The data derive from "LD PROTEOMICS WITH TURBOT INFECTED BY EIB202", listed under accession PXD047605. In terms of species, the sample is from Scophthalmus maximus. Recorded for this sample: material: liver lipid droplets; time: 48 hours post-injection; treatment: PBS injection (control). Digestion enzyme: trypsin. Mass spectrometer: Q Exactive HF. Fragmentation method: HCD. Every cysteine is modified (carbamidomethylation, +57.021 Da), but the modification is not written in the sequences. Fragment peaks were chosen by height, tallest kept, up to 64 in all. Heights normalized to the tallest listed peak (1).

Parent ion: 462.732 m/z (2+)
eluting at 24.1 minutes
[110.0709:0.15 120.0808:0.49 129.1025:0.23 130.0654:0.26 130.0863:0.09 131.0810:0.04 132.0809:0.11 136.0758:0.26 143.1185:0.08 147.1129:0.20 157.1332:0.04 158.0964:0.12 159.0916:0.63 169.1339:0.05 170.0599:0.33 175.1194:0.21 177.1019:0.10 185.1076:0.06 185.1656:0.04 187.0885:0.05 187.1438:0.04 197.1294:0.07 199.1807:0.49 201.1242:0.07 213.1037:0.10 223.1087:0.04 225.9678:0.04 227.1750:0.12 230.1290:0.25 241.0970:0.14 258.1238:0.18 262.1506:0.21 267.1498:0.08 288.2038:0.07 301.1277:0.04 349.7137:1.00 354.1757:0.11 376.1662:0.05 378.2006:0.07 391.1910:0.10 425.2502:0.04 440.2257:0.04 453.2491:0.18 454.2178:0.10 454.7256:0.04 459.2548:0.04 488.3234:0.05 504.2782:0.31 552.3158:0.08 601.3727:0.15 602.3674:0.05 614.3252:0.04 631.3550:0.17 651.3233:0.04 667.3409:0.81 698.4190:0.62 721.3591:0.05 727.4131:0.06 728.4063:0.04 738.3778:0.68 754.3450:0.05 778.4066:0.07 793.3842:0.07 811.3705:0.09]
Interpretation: WAYLESR
Match confidence: 99%
Lower-ranked matches: -
Formula: C43H61N11O12
Theoretical neutral mass: 923.4501 Da
Share of listed intensity explained: 35%
Bonds covered: 6 of 6
Residues whose order the peaks leave open: none
Interpreted peaks:
- 136.0758: imm. Y
- 159.0916: imm. W
- 175.1194: y1+
- 230.1290: a2+
- 258.1238: b2+
- 262.1506: y2+
- 391.1910: y3+
- 454.2178: precursor-NH3++
- 504.2782: y4+
- 667.3409: y5+
- 738.3778: y6+